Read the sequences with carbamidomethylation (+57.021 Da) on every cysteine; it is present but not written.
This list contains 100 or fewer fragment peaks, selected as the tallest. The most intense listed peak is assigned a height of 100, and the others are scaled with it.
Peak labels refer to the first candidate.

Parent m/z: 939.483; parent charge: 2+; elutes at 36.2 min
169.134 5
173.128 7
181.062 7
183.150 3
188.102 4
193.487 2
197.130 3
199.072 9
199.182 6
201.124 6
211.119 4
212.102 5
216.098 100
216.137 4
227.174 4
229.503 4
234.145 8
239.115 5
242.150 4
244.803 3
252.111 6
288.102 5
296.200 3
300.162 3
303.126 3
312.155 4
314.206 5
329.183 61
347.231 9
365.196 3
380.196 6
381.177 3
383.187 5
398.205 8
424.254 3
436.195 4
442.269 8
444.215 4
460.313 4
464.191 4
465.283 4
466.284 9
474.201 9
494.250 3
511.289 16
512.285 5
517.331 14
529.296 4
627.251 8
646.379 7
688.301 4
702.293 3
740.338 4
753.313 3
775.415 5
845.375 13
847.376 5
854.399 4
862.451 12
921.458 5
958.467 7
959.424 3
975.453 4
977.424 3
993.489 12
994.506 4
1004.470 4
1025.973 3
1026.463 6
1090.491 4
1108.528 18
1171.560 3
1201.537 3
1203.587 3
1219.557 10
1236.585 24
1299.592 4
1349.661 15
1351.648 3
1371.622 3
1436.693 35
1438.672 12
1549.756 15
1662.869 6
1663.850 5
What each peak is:
* 234.145 = y2
* 347.231 = y3
* 460.313 = y4
* 517.331 = y5
* 646.379 = y6
* 775.415 = y7
* 862.451 = y8
* 993.489 = y9
* 1108.528 = y10
* 1236.585 = y11
* 1349.661 = y12
* 1436.693 = y13
* 1549.756 = y14
* 1662.869 = y15
* 216.098 = b2
* 329.183 = b3
* 442.269 = b4
* 529.296 = b5
* 216.137 = y2-H2O
* 1090.491 = y10-H2O
* 1219.557 = y11-NH3
* 199.072 = b2-NH3
* 312.155 = b3-NH3
* 424.254 = b4-H2O
* 511.289 = b5-H2O
* 188.102 = a2
* 173.128 = internal LS-CO
* 199.182 = internal LL-CO
* 201.124 = internal LS
* 227.174 = internal LL
* 242.150 = internal QL
* 314.206 = internal LLS
Best match: SQLLSIQDMSEEGLLSK (0.99)
Mods: none | Calculated monoisotopic mass: 1876.9452 Da | Share of listed intensity explained: 64% | Backbone bonds with an ion: 14 of 16 | Order not shown by the fragments: S1-Q2, S16-K17

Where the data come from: Proteolysis: trypsin. The fragments were produced by HCD.